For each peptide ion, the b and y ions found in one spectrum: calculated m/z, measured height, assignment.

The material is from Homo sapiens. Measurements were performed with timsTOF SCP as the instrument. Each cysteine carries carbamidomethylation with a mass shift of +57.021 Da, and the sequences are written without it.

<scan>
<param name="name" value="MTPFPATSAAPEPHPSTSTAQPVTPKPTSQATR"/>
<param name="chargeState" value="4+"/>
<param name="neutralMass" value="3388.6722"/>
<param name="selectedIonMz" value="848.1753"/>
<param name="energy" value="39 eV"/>
<mz>477.217 746.354 760.395 888.490 978.013 985.543 1086.590 1208.117</mz>
<rel_int>865 669 406 419 878 61 189 1000</rel_int>
<annotation>"b4" "b7" "y7" "y8" "y19++" "y9" "y10" "y23++"</annotation>
</scan>

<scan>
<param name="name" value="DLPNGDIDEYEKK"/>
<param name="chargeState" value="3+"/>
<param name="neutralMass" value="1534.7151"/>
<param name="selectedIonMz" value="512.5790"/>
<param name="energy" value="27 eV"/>
<mz>275.208 406.195 567.314 605.783 654.309 696.356 811.383 1096.516 1210.559</mz>
<rel_int>958 1000 600 908 908 492 867 650 283</rel_int>
<annotation>"y2" "y6++" "y4" "y10++" "y11++" "y5" "y6" "y9" "y10"</annotation>
</scan>

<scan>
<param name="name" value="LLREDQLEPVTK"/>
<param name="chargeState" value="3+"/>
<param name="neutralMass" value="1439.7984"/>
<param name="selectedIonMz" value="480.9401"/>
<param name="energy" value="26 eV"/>
<mz>248.160 256.663 314.177 378.206 434.748 444.282 499.269 573.324 627.346 755.405 868.489</mz>
<rel_int>493 66 926 831 993 919 1000 757 596 559 316</rel_int>
<annotation>"y2" "b4++" "b5++" "b6++" "b7++" "y4" "b8++" "y5" "b5" "b6" "b7"</annotation>
</scan>

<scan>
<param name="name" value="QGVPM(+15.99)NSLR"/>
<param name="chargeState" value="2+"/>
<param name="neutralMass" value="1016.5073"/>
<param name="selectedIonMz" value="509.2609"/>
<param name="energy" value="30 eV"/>
<mz>285.156 288.203 375.235 489.278 636.313 733.366 832.435 889.456</mz>
<rel_int>521 364 553 622 682 1000 701 318</rel_int>
<annotation>"b3" "y2" "y3" "y4" "y5" "y6" "y7" "y8"</annotation>
</scan>